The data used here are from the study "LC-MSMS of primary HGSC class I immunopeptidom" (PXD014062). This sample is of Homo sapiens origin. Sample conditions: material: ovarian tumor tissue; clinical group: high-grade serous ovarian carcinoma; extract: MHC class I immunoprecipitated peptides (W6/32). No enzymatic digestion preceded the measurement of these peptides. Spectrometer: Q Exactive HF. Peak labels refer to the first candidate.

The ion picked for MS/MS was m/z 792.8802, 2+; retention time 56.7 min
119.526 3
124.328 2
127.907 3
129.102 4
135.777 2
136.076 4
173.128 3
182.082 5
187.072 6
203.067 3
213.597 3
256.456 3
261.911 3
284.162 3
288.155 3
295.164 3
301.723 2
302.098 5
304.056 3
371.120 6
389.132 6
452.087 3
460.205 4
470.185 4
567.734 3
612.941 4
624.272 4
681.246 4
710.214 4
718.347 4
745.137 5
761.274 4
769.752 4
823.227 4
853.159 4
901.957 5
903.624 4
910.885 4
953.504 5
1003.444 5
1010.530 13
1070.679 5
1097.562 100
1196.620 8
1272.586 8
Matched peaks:
  182.082 y1
  295.164 y2
  953.504 y8
  1010.530 y9
  1097.562 y10
  1196.620 y11
  187.072 b2
  302.098 b3
  389.132 b4
  1003.444 b10
  371.120 b4-18
  470.185 b5-18
  1272.586 b13-18
  203.067 int(DS)
  288.155 int(ISS)
  136.076 imm(Y)
Peptide matches:
1. GEDSVSGSQRISSIY (99%)
PTMs: none; Calculated mass: 1583.7427 Da; Precursor mass error: +2.0 ppm; Observed mass: 1583.746 Da; Residues whose order the peaks leave open: G1-E2, S8-R10, I11-S13